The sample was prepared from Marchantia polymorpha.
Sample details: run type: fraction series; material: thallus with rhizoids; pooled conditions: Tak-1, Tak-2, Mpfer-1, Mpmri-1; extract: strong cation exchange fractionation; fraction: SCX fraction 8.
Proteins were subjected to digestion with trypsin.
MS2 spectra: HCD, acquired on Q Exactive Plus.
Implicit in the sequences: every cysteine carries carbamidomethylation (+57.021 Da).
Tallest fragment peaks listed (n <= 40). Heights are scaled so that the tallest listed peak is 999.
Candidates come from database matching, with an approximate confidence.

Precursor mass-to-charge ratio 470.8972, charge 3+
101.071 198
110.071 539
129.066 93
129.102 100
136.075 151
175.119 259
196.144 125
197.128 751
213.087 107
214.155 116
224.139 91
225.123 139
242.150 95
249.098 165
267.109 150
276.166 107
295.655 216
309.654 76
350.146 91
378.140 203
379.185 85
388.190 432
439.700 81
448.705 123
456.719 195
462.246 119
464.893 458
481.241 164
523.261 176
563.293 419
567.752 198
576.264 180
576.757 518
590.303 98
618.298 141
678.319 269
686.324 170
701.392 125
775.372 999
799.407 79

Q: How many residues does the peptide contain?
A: Peptide length = 11 residues.

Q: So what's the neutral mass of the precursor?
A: That works out to 1409.670 Da: (m/z − 1.00728) × 3.

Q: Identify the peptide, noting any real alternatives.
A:
#1 QLQEHPDTWTR, almost certain, 99%

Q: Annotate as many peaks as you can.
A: 775.372: y6+ | 110.071: immonium H | 576.757: y9-NH3++ | 464.893: precursor-H2O+++ | 388.190: y6++ | 563.293: y4+ | 678.319: y5+ | 175.119: y1+ | 101.071: a1+ | 456.719: y7++ | 576.264: y9-H2O++ | 249.098: internal-EH-H2O | 481.241: b4-H2O+ | 267.109: internal-EH | 618.298: b5-H2O+ | 225.123: b2-NH3+ | 462.246: y3+ | 214.155: a2+ | 276.166: y2+ | 213.087: internal-PD | 242.150: b2+ | 350.146: internal-HPD | 224.139: b2-H2O+ | 379.185: y6-H2O++ | 309.654: b5-H2O++

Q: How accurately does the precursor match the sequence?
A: Calculation gives m/z 470.8969, hence an error of +0.7 ppm.

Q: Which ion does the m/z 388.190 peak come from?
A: Ion: y6++. m/z: 388.190. Corresponds to the last 6 residues (PDTWTR), charge 2+.

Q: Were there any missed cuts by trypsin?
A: None present.